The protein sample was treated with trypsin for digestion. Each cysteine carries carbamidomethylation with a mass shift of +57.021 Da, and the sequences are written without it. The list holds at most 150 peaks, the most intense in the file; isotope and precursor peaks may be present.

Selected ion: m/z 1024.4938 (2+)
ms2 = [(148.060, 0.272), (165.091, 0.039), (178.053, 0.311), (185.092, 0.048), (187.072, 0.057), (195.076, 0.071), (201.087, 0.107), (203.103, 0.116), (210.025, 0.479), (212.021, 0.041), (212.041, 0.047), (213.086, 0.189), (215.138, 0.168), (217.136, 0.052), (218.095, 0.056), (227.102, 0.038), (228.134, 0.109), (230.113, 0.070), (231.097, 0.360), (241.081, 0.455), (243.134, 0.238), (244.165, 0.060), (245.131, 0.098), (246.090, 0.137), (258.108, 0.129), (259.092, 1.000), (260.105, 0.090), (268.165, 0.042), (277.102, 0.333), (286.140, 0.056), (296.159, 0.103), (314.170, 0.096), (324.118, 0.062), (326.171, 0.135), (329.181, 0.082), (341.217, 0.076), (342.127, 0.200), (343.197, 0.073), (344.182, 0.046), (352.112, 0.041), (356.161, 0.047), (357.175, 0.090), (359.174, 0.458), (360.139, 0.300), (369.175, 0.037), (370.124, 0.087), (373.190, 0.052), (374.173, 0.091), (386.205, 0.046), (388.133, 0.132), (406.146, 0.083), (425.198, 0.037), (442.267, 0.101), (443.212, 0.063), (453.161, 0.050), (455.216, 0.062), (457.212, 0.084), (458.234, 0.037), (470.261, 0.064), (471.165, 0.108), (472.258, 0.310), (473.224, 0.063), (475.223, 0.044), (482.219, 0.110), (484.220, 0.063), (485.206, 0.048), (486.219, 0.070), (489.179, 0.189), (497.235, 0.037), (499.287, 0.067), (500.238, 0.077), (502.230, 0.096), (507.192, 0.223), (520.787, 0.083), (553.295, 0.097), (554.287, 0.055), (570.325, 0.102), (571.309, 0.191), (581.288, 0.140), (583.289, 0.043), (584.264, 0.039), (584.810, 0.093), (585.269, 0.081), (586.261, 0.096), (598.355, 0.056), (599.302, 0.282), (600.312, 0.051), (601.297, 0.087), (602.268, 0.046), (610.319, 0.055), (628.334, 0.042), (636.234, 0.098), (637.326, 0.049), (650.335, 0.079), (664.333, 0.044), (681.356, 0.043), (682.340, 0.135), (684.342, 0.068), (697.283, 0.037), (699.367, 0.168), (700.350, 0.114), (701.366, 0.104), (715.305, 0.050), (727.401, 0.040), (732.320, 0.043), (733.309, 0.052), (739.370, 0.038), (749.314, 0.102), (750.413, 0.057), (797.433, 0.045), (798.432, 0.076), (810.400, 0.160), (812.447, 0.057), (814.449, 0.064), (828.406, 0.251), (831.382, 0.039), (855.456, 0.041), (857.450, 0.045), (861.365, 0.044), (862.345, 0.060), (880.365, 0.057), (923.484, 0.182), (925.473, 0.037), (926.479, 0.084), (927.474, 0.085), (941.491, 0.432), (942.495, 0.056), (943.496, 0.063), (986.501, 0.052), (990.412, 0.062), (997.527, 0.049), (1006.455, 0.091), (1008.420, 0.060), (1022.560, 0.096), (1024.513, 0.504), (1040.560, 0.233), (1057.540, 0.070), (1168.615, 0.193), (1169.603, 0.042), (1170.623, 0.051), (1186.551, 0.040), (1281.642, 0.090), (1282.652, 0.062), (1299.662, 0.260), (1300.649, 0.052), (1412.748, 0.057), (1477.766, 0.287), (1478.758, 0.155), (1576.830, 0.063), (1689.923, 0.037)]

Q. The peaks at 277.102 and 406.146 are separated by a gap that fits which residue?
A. The interval measures 129.044 and matches glutamate (E), residue mass 129.043.

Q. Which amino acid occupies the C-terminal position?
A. Glutamate [E].

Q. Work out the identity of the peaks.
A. y1 at 148.060 | y2 at 277.102 | y3 at 406.146 | y4 at 507.192 | y5 at 636.234 | y6 at 749.314 | y7 at 880.365 | y8 at 1008.420 | b2 at 243.134 | b3 at 314.170 | b4 at 443.212 | b5 at 500.238 | b6 at 599.302 | b7 at 700.350 | b8 at 828.406 | b9 at 941.491 | b10 at 1040.560 | b11 at 1168.615 | b12 at 1299.662 | b13 at 1412.748 | y2-18 at 259.092 | y3-18 at 388.133 | y4-18 at 489.179 | y7-18 at 862.345 | y8-18 at 990.412 | b3-18 at 296.159 | b4-18 at 425.198 | b5-18 at 482.219 | b6-18 at 581.288 | b7-18 at 682.340 | b8-18 at 810.400 | b9-18 at 923.484 | b10-18 at 1022.560 | b12-18 at 1281.642 | a2 at 215.138 | a6 at 571.309 | internal-EG at 187.072 | internal-AE at 201.087 | internal-ET-28 at 203.103 | internal-ET-18 at 213.086 | internal-ML-28 at 217.136 | internal-VQ at 228.134 | internal-TQ at 230.113 | internal-ET at 231.097 | internal-ML at 245.131 | internal-AEG at 258.108 | internal-QM at 260.105 | internal-EGV at 286.140 | internal-LET-18 at 326.171 | internal-VTQ at 329.181 | internal-QIV at 341.217 | internal-ETE-18 at 342.127 | internal-TQI at 343.197 | internal-LET at 344.182 | internal-MLE-18 at 356.161 | internal-AEGV at 357.175 | internal-VQM at 359.174 | internal-ETE at 360.139 | internal-QML at 373.190 | internal-MLE at 374.173 | internal-GVTQ at 386.205 | internal-VTQI at 442.267 | internal-IVQM at 472.258 | internal-LETE at 473.224 | internal-MLET at 475.223 | internal-QMLE at 502.230 | b9 M+1 at 942.495 | b9 M+2 at 943.496 | b12-18 M+1 at 1282.652

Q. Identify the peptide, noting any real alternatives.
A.
  EIAEGVTQIVQMLETEEE 99%

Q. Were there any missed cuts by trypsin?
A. Missed cleavages: none.